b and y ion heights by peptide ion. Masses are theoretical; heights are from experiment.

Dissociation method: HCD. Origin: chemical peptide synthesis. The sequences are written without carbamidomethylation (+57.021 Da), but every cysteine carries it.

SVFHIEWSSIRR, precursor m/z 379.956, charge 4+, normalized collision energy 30
-----
175.119 (17) [y1]
187.108 (8) [b2]
309.688 (3) [y5++]
395.216 (61) [y9+++]
402.727 (29) [y6++]
444.239 (15) [y10+++]
467.249 (34) [y7++]
477.261 (2) [y11+++]
523.791 (100) [y8++]
592.320 (17) [y9++]
618.368 (3) [y5]
-----

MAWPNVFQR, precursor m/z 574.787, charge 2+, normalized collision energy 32
-----
175.119 (3) [y1]
203.085 (7) [b2]
303.178 (2) [y2]
380.709 (19) [y6++]
389.164 (6) [b3]
450.246 (7) [y3]
473.748 (9) [y7++]
486.217 (1) [b4]
549.314 (6) [y4]
663.357 (8) [y5]
760.410 (100) [y6]
946.489 (9) [y7]
1017.526 (5) [y8]
-----

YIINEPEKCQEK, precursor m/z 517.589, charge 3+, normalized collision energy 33
-----
147.113 (9) [y1]
276.155 (3) [y2]
277.155 (16) [b2]
346.673 (1) [y5++]
390.239 (1) [b3]
404.214 (2) [y3]
411.195 (1) [y6++]
459.721 (29) [y7++]
504.282 (1) [b4]
524.242 (5) [y8++]
564.245 (11) [y4]
581.264 (33) [y9++]
637.806 (100) [y10++]
638.306 (54) [b10++]
692.340 (7) [y5]
694.348 (25) [y11++]
821.382 (3) [y6]
918.435 (39) [y7]
1047.478 (6) [y8]
1161.521 (6) [y9]
-----

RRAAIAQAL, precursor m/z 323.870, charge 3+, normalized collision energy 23
-----
132.102 (19) [y1]
203.139 (6) [y2]
228.146 (1) [b4++]
284.688 (4) [b5++]
320.206 (22) [b6++]
384.235 (100) [b7++]
419.754 (38) [b8++]
639.405 (3) [b6]
767.464 (2) [b7]
-----

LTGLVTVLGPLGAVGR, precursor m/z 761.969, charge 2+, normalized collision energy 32
-----
175.119 (2) [y1]
215.139 (8) [b2]
232.140 (4) [y2]
272.160 (24) [b3]
331.209 (2) [y3]
385.245 (13) [b4]
402.246 (1) [y4]
459.267 (4) [y5]
484.313 (8) [b5]
572.352 (1) [y6]
585.361 (5) [b6]
669.404 (33) [y7]
684.429 (5) [b7]
726.426 (100) [y8]
797.513 (1) [b8]
839.510 (81) [y9]
854.535 (1) [b9]
938.578 (26) [y10]
1039.626 (76) [y11]
1121.693 (1) [b12]
1138.694 (32) [y12]
1251.778 (1) [y13]
1308.800 (6) [y14]
1409.848 (1) [y15]
-----

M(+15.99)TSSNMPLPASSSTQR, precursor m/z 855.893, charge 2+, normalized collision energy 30
-----
175.119 (5) [y1]
249.090 (13) [b2]
336.122 (2) [b3]
423.154 (2) [b4]
491.257 (4) [y4]
537.197 (4) [b5]
578.289 (4) [y5]
665.321 (8) [y6]
668.238 (14) [b6]
736.358 (1) [y7]
833.411 (61) [y8]
946.495 (6) [y9]
1043.548 (100) [y10]
1174.589 (11) [y11]
1288.631 (7) [y12]
1375.663 (6) [y13]
1462.695 (4) [y14]
-----

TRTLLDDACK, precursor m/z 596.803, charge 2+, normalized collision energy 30
-----
147.113 (74) [y1]
258.156 (11) [b2]
307.143 (47) [y2]
378.181 (47) [y3]
443.735 (14) [b8++]
493.208 (37) [y4]
608.234 (10) [y5]
700.399 (44) [b6]
815.426 (100) [b7]
886.463 (56) [b8]
1046.494 (36) [b9]
-----

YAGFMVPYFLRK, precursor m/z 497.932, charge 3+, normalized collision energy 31
-----
147.113 (1) [y1]
235.108 (12) [b2]
282.187 (1) [y4++]
292.129 (4) [b3]
303.214 (1) [y2]
363.719 (1) [y5++]
412.245 (26) [y6++]
416.298 (3) [y3]
439.198 (4) [b4]
461.779 (5) [y7++]
527.299 (2) [y8++]
563.366 (13) [y4]
570.238 (3) [b5]
600.834 (1) [y9++]
629.344 (5) [y10++]
664.863 (4) [y11++]
669.307 (1) [b6]
726.430 (11) [y5]
766.359 (1) [b7]
823.482 (100) [y6]
922.551 (9) [y7]
1053.591 (4) [y8]
-----

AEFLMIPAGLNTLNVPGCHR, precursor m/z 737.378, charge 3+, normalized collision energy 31
-----
175.119 (15) [y1]
201.087 (35) [b2]
313.645 (6) [y5++]
348.155 (41) [b3]
461.239 (19) [b4]
529.230 (3) [y4]
584.288 (4) [y10++]
592.280 (14) [b5]
626.283 (88) [y5]
669.341 (3) [y12++]
705.364 (8) [b6]
725.351 (11) [y6]
753.386 (100) [y14++]
809.928 (19) [y15++]
839.394 (29) [y7]
875.448 (3) [y16++]
952.478 (14) [y8]
1005.524 (2) [y18++]
1053.526 (10) [y9]
1157.602 (3) [b11]
1167.569 (15) [y10]
1505.764 (8) [y14]
-----